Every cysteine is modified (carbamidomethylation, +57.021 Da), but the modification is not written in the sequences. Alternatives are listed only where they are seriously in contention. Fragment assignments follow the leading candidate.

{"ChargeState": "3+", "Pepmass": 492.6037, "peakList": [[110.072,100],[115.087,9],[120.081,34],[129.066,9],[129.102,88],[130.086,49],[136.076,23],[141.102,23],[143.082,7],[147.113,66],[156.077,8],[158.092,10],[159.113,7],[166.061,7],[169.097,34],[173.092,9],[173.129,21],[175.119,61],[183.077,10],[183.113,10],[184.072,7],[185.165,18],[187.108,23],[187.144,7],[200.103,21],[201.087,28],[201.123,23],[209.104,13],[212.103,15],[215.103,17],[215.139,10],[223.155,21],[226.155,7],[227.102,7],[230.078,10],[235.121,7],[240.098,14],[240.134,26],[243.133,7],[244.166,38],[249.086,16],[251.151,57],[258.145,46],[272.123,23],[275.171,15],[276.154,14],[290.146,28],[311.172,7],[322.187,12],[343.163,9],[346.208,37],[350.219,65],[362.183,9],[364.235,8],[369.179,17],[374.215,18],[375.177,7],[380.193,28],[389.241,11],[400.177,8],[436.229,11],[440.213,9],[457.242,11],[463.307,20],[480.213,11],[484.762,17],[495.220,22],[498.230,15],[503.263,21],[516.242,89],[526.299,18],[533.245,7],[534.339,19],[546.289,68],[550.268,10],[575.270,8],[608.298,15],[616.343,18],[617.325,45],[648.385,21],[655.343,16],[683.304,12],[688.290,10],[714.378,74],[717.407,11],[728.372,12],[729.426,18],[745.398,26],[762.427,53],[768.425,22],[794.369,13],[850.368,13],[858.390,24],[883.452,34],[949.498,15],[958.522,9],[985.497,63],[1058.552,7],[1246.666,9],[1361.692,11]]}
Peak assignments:
| m/z | ion |
|---|---|
| 147.113 | y1 |
| 275.171 | y2 |
| 346.208 | y3 |
| 546.289 | y5 |
| 617.325 | y6 |
| 714.378 | y7 |
| 350.219 | b3 |
| 463.307 | b4 |
| 534.339 | b5 |
| 648.385 | b6 |
| 762.427 | b7 |
| 129.102 | y1-H2O |
| 130.086 | y1-NH3 |
| 258.145 | y2-NH3 |
| 457.242 | y4-H2O |
| 745.398 | b7-NH3 |
| 185.165 | a2 |
| 240.134 | int PAA |
| 272.123 | int AAE |
| 322.187 | int HLA |
| 343.163 | int AAEA |
| 364.235 | int LHL |
| 369.179 | int PAAE |
| 436.229 | int HLAN |
| 440.213 | int PAAEA |
| 110.072 | imm. H |
Putative IDs: {"VLHLANNPAAEAQK": 0.99}
PTMs: none
Calculated monoisotopic mass: 1474.7892 Da
Backbone bonds with an ion: 10 of 13
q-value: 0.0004
Stretches of unproven order: V1-H3, A10-E11

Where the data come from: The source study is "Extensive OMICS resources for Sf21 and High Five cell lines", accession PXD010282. The study's record names Spodoptera frugiperda and Trichoplusia ni. Conditions of this sample: strain: Sf21; material: cells; extract: tryptic peptides, high pH reversed-phase prefractionated; method: MaxQuant Andromeda peak list, HCD FTMS. Protease: trypsin. These are deconvoluted peaks, so an ion of higher charge, the precursor included, can appear at its 1+ m/z.